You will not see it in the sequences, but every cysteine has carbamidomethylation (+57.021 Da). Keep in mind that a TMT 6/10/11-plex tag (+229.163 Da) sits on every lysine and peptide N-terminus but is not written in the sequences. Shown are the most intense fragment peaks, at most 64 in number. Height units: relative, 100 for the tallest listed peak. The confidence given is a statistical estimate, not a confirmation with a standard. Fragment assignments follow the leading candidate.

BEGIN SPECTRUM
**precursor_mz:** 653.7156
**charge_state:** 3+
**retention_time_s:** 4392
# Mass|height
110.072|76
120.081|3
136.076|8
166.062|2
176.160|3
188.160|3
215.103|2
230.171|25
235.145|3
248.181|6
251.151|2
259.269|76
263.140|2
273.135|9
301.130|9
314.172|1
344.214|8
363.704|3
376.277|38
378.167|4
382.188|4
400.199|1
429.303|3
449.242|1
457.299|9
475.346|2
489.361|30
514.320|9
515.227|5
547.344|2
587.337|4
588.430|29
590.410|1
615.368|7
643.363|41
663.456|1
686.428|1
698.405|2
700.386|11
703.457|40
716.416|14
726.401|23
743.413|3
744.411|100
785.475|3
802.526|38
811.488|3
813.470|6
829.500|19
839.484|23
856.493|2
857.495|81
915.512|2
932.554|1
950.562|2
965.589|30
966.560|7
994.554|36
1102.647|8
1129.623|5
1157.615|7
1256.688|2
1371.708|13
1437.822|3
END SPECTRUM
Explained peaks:
- 110.072: imm H
- 136.076: imm Y
- 215.103: int VD
- 230.171: whole tag
- 235.145: int YV-28
- 251.151: int IH
- 263.140: int YV
- 273.135: int HY-28
- 301.130: int HY
- 314.172: int VDV
- 344.214: b1
- 376.277: y1
- 378.167: int YVD
- 400.199: int HYV
- 429.303: a2
- 457.299: b2
- 489.361: y2
- 514.320: b3
- 515.227: int HYVD
- 588.430: y3
- 615.368: a4
- 643.363: b4
- 686.428: y4-17
- 703.457: y4
- 716.416: a5
- 726.401: b5-18
- 743.413: y11-17^2+
- 744.411: b5
- 802.526: y5
- 829.500: a6
- 839.484: b6-18
- 857.495: b6
- 965.589: y6
- 966.560: a7
- 994.554: b7
- 1102.647: y7
- 1129.623: a8
- 1157.615: b8
- 1256.688: b9
- 1371.708: b10
Proposed peptide: NLGETIHYVDVLK [very strong]
Mods: only the fixed ones; Formula: C84[13C]8H149N19[15N]2O25; Monoisotopic mass: 1958.1243 Da; Explained intensity: 84%; Bonds covered: 12 of 12; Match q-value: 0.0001; Protein match: Spore protein YkvP (ykvP, O31681); Measured neutral mass: 1958.125 Da; Order not fixed by the main ion series: none

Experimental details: The material is from Bacillus subtilis PY79. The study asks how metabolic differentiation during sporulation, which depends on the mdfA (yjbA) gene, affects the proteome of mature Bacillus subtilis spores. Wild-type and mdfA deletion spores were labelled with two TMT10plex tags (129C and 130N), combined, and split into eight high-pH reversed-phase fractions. The sample: strain: PY79; material: mature spores; extract: high pH reversed-phase peptide fraction; fraction: 4. Cleavage enzyme: trypsin. Instrument used: Orbitrap Fusion.